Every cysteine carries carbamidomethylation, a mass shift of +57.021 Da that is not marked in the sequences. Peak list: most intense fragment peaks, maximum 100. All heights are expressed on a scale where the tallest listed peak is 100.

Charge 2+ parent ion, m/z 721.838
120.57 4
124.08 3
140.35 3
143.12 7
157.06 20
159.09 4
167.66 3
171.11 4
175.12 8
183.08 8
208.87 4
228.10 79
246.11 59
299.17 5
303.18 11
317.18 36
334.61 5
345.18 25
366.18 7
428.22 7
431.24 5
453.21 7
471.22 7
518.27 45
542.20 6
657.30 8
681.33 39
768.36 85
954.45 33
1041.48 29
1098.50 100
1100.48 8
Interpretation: SSAVGSWSYSQQR [high]
Modified residues: none; Calculated monoisotopic mass: 1441.6586 Da; Cleavages seen: 9 of 12; Residues whose order the peaks leave open: S1-A3, S10-Q11
Peak labels: 143.12: internal AV-28 | 157.06: b2-18 | 159.09: imm(W) | 171.11: internal AV | 175.12: y1 | 228.10: b3-18 | 246.11: b3 | 303.18: y2 | 317.18: a4 | 345.18: b4 | 471.22: b6-18 | 518.27: y4 | 657.30: b7-18 | 681.33: y5 | 768.36: y6 | 954.45: y7 | 1041.48: y8 | 1098.50: y9

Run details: The sample was sourced from Homo sapiens. Fragmentation was carried out by HCD.